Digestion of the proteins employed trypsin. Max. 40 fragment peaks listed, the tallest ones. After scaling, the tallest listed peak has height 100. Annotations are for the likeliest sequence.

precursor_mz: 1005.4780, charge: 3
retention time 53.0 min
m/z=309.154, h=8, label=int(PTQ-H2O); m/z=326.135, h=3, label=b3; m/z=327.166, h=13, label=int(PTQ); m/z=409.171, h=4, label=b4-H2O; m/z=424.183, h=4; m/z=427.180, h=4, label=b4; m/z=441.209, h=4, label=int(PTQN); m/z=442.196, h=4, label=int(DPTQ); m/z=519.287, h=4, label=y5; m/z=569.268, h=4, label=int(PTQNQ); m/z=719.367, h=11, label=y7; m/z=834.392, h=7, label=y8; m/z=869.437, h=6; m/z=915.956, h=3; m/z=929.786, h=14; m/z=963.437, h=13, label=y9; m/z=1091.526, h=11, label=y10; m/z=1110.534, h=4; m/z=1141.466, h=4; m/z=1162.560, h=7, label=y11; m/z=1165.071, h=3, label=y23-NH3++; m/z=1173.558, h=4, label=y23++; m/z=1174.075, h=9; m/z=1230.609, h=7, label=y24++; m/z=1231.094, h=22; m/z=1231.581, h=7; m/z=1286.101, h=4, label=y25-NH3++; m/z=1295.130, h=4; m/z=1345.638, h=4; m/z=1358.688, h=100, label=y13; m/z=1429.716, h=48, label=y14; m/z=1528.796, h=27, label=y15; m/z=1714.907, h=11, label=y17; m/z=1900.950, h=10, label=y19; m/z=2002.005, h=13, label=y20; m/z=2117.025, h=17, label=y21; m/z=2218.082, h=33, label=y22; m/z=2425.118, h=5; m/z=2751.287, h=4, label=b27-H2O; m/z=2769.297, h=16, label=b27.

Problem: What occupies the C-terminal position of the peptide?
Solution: Arginine (R)

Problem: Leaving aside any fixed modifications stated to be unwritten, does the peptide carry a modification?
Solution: Reportable modification: yes; acetylation on the N-terminus.

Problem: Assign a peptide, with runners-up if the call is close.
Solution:
  (ac)-ADPTQNQTDTADSVVAPVAKEDAETTAAR - 99%

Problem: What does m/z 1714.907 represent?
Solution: Identity of m/z 1714.907: y17 - the last 17 residues (SVVAPVAKEDAETTAAR), charge 1+.